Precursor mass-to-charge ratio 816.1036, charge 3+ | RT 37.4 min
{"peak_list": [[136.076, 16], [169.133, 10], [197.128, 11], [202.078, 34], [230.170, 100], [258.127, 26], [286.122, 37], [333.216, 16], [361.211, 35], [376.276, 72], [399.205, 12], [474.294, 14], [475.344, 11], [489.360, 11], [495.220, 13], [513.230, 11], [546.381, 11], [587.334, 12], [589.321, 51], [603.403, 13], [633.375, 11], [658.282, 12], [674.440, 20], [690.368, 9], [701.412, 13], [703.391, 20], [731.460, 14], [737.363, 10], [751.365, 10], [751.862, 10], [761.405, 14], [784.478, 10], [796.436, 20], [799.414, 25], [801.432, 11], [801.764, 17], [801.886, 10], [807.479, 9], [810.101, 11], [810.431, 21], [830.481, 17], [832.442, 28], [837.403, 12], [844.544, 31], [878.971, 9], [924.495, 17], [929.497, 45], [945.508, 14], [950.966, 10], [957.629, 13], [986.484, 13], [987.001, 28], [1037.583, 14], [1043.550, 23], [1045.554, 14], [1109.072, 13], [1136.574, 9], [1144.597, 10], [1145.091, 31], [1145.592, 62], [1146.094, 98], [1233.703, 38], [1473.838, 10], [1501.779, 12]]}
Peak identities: y1 +K(+229.16) (376.28), y2 +V (475.34), y3 +A (546.38), y5 +GA (674.44), y7 +AV (844.54), y12 (1501.78), y15^2+ +AAI (878.97), y16^2+ +T (929.50), y17^2+ +D (987.00), y18^2+ +I (1043.55), b1 +(+229.16)-M (361.21), b2 +I (474.29), b3 +D (589.32), b4 +T (690.37), b5 +A (761.41), b6 +A (832.44), a1 (333.22), parent-H2O^3+ (810.10), parent-NH3^3+ (810.43), imm(Y) (136.08), whole tag (230.17)
Assignment: (+229.16)-MIDTAAIYQNETAVGAAVK(+229.16) with a sodium ion in place of a proton (+21.982 Da); the site is not settled 90%
Measured neutral mass: 2445.289 Da

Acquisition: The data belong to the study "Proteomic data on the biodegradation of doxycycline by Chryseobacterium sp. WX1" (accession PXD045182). Source organism: Chryseobacterium sp. P567. Recorded for this sample: strain: WX1; material: cells; time: 24 h; medium: doxycycline degradation medium. The peptides result from digestion with trypsin. Instrument used: Orbitrap Exploris 480. Fragmentation used: HCD.